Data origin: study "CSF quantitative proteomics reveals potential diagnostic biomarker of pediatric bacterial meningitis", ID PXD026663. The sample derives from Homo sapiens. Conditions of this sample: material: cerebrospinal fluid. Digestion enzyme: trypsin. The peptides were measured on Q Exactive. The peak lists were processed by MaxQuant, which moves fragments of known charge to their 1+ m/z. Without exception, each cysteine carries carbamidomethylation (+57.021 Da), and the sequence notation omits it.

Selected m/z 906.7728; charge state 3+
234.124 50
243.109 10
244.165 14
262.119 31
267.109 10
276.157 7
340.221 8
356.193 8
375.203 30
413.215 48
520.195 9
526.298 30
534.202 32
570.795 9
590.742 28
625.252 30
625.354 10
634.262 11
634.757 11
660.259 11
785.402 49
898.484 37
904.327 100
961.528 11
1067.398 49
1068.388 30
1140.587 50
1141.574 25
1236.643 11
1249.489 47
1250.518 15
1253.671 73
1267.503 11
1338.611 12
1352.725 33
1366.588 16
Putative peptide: [+27.9949]-RM[+15.9949]PCAEDYLSVVLNQLCVLHEK
ID confidence: tentative
Other candidates: [+27.9949]-RMP[+15.9949]CAEDYLSVVLNQLCVLHEK (speculative)
Ions assigned, assuming the first:
NQ internal	243.109
HE internal	267.109
y2	276.157
LNQ internal	356.193
y3	413.215
y4	526.298
b8(2+)	534.202
y9(2+)	570.795
b9(2+)	590.742
b10-H2O(2+)	625.252
b10(2+)	634.262
b5	660.259
y6	785.402
y7	898.484
b7	904.327
b8	1067.398
y9	1140.587
y10-NH3	1236.643
b10-H2O	1249.489
y10	1253.671
b10	1267.503
y11	1352.725
b11	1366.588